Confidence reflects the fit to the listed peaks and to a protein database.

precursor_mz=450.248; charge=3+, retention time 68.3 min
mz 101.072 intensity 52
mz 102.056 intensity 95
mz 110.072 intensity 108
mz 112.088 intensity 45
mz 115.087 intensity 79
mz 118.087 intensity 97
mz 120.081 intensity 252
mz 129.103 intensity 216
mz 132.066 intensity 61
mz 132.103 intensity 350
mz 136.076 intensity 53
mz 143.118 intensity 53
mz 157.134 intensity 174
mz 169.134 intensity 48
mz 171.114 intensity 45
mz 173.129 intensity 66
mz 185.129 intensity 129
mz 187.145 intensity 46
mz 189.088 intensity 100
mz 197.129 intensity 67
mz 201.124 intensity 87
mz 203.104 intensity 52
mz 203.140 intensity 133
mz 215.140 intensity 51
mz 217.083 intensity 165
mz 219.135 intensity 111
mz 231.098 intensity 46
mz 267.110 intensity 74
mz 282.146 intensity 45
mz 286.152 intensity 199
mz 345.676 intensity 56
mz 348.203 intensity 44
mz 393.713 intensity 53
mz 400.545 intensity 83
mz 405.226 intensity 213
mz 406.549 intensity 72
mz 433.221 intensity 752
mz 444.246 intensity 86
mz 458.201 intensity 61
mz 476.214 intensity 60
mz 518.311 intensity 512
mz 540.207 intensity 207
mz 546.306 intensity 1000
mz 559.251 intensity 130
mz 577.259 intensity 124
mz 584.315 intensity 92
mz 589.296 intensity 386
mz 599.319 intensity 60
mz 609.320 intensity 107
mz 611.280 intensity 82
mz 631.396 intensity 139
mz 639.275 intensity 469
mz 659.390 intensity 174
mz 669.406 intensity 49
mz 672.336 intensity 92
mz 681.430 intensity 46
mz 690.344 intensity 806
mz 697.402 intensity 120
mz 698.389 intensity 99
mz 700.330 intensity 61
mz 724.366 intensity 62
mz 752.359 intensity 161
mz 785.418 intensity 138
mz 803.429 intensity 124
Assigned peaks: y1 +L 132.103 | y5 589.296 | y6 +T 690.344 | y6^2 345.676 | y7 +L 803.429 | b2 +RE 286.152 | b3 +F 433.221 | b4 +L 546.306 | b5 +L 659.390 | b10^2 609.320 | y6-H2O 672.336 | y7-H2O 785.418 | a3 405.226 | a4 518.311 | a5 631.396 | precursor-H2O^3 444.246 | internal LT-CO 187.145 | internal LT-H2O 197.129 | internal LT 215.140 | internal GRED 458.201 | imm. E 102.056 | imm. R-NH3 112.088 | imm. F 120.081
Rank 1: REFLLTGREDL
How sure: firm
Mods: none; Calculated mass: 1347.7147 Da; Share of listed intensity explained: 59%; Cleavages seen: 6 of 10; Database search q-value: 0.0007; Protein: Importin-4 (IPO4, Q8TEX9); Position in protein: 527-537; Measured neutral mass: 1347.722 Da

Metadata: The sample under study is from Homo sapiens. Sample details: strain: HAP1; material: cultured cells; extract: HLA class I immunopeptides (W6/32 immunoprecipitation). Protease digestion: not performed. Instrument: Q Exactive HF (fragmentation by HCD).